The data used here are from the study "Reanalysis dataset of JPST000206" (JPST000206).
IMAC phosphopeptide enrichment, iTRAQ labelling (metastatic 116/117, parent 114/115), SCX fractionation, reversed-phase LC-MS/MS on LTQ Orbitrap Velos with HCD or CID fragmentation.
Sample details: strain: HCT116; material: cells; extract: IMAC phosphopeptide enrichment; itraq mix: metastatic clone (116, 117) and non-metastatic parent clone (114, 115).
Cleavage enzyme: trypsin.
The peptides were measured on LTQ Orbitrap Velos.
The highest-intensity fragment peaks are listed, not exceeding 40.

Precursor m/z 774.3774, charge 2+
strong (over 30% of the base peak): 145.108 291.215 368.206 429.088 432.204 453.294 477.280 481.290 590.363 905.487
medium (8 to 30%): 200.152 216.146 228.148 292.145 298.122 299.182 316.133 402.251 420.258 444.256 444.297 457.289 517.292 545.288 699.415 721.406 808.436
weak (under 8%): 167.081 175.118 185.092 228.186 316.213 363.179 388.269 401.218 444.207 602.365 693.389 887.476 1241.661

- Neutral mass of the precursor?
  From (m/z − 1.00728) × 2 we get 1546.740 Da.

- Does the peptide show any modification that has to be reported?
  Yes. The peptide carries the following: an iTRAQ 4-plex tag on the N-terminus, oxidation on M1, phosphorylation on S3 and an iTRAQ 4-plex tag on K11.

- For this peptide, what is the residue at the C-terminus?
  K = lysine.

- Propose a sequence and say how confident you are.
  [iTRAQ4plex]-M[Oxidation]AS[Phospho]IPSMIGEK[iTRAQ4plex] [0.99]

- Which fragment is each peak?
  [(145.108, "tag ion"), (167.081, "internal PS-H2O"), (185.092, "internal PS"), (291.215, "y1+"), (292.145, "b1+"), (298.122, "internal PSM-H2O"), (299.182, "b2-CH4SO+"), (316.133, "internal PSM"), (363.179, "b2+"), (402.251, "y2-H2O+"), (420.258, "y2+"), (432.204, "b3-H3PO4+"), (477.280, "y3+"), (545.288, "b4-H3PO4+"), (590.363, "y4+"), (721.406, "y5+"), (808.436, "y6+"), (887.476, "y7-H2O+"), (905.487, "y7+")]

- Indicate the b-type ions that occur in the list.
  b1 and b2.

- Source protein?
  Protein phosphatase 1 regulatory subunit 29 (ELFN2, Q5R3F8), residues 470 to 480.

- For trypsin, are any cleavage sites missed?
  No, none.

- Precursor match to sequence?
  Taking 774.3763 as the calculated m/z, the error equals +1.5 ppm.